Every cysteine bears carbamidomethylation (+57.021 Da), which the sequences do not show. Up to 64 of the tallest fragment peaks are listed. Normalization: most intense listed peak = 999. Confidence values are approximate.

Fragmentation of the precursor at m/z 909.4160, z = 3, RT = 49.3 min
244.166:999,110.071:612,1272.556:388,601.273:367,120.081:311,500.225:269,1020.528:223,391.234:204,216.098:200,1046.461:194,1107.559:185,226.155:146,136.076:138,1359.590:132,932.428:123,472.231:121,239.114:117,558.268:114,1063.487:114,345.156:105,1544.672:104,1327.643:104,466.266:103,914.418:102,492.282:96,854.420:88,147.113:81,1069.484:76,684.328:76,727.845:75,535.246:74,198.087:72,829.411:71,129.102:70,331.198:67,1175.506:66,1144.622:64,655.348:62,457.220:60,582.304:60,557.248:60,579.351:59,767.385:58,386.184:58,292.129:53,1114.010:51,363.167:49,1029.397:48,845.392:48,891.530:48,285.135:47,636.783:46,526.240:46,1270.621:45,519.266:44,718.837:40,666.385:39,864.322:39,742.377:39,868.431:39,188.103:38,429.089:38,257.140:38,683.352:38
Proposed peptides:
1. [+43.0058]-ATFHTPFSHLGQSPEGCSSYTFPK (prob. 99%)
PTMs: carbamylation on the N-terminus | Formula: C122H172N32O38S | Calculated mass: 2725.2231 Da | Explained intensity: 79% | Cleavages seen: 19 of 23 | Species: Homo sapiens | Residues whose order the peaks leave open: A1-T2, P6-F7, G11-Q12, G16-C17
What each peak is: immonium H (110.071), immonium F (120.081), y1-H2O (129.102), immonium Y (136.076), y1 (147.113), a2 (188.103), b2-H2O (198.087), b2 (216.098), y2-H2O (226.155), internal HT (239.114), y2 (244.166), internal FH-CO (257.140), internal FH (285.135), b3-H2O (345.156), b3 (363.167), internal TFH (386.184), y3 (391.234), a4 (472.231), y4 (492.282), b4 (500.225), b9-H2O²⁺ (526.240), b9²⁺ (535.246), internal PFSHL (582.304), b5 (601.273), y11²⁺ (636.783), y5 (655.348), b12²⁺ (684.328), b13-H2O²⁺ (718.837), b13²⁺ (727.845), y6 (742.377), y7 (829.411), b7 (845.392), b8-H2O (914.418), b8 (932.428), y9 (1046.461), y19²⁺ (1063.487), b9 (1069.484), y20²⁺ (1114.010), y10 (1175.506), y11 (1272.556), y12 (1359.590), y14 (1544.672)

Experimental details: The sample was sourced from Homo sapiens. Experimental condition: clinical group: histologically normal; time: adult; material: CD4+ T cells; extract: basic reversed-phase peptide fractionation; method: basic reversed-phase fractionation, LTQ Orbitrap Velos; fraction: 13. The protease used was trypsin. Fragmentation: HCD.